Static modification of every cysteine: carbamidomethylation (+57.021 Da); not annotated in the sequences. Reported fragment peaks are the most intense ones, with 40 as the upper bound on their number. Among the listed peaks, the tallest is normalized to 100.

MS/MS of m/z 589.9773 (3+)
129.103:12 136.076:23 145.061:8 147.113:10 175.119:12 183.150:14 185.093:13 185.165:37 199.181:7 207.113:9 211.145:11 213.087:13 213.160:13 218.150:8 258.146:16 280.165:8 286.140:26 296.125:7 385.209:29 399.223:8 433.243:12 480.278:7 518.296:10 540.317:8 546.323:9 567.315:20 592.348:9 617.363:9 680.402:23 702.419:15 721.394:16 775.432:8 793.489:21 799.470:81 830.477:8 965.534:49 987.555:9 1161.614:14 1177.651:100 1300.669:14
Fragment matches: {"175.119": "y1", "518.296": "y4", "702.419": "y6", "799.470": "y7", "987.555": "y9", "1300.669": "y12"}
First choice: AAIPDPSESTPLATLER [fairly confident, 90%]
Chemical formula: C76H126N20O28; Calculated monoisotopic mass: 1766.9050 Da; Precursor error: +2.8 ppm; Backbone bonds with an ion: 6 of 16; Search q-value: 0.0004; From protein: Cytochrome P450 (SMACR_05258, A0A8S8ZUG8); Protein's organism: Sordaria macrospora

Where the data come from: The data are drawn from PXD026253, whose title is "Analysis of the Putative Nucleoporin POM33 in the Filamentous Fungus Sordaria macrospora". The material is from Sordaria macrospora. Digestion of the proteins employed trypsin. Instrument of acquisition: Q Exactive HF. Fragment peaks have been charge-reduced to 1+ wherever their charge could be determined.